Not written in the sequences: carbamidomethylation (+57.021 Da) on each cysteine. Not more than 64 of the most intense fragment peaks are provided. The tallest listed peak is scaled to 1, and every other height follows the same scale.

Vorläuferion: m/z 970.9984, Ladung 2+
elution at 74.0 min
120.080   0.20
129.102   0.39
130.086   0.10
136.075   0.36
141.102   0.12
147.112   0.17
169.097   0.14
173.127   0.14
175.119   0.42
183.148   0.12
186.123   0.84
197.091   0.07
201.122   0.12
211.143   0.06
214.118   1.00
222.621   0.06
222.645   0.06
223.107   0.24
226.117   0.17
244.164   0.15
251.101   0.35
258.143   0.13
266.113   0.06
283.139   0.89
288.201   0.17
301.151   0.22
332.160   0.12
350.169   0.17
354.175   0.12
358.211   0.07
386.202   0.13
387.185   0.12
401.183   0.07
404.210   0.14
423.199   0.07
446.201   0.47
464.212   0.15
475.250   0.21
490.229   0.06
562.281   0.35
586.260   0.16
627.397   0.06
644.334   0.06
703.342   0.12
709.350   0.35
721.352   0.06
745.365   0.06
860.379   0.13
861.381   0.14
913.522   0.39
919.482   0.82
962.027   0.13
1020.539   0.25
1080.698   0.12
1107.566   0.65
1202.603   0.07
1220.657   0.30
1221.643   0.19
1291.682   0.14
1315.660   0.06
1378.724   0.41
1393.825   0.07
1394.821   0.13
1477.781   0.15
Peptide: NVSYVSAISTPIFSAQEK (0.99)
Mods: none | Elemental formula: C87H137N21O29 | Monoisotopic mass: 1939.9891 Da | Precursor mass error: -3.5 ppm | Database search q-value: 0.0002 | Taxon: Mus musculus | Observed mass: 1939.982 Da
Peak assignments: 147.112: y1 | 404.210: y3 | 475.250: y4 | 562.281: y5 | 709.350: y6 | 919.482: y8 | 1020.539: y9 | 1107.566: y10 | 1220.657: y11 | 1291.682: y12 | 1378.724: y13 | 1477.781: y14 | 214.118: b2 | 301.151: b3 | 464.212: b4 | 721.352: b7 | 129.102: y1-H2O | 130.086: y1-NH3 | 258.143: y2-H2O | 386.202: y3-H2O | 387.185: y3-NH3 | 197.091: b2-NH3 | 283.139: b3-H2O | 446.201: b4-H2O | 703.342: b7-H2O | 186.123: a2 | 173.127: internal IS-CO | 183.148: internal PI-CO | 201.122: internal IS | 211.143: internal PI | 223.107: internal SY-CO | 251.101: internal SY | 332.160: internal VSY-H2O | 350.169: internal VSY | 358.211: internal PIF | 644.334: internal PIFSAQ | 120.080: Imm-F | 136.075: Imm-Y

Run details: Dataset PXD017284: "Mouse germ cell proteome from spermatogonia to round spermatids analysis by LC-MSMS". The origin of the sample is Mus musculus. Experimental condition: material: male germ cells; fraction: fraction 4. The enzyme used for digestion was trypsin. Acquisition: HCD on Q Exactive HF.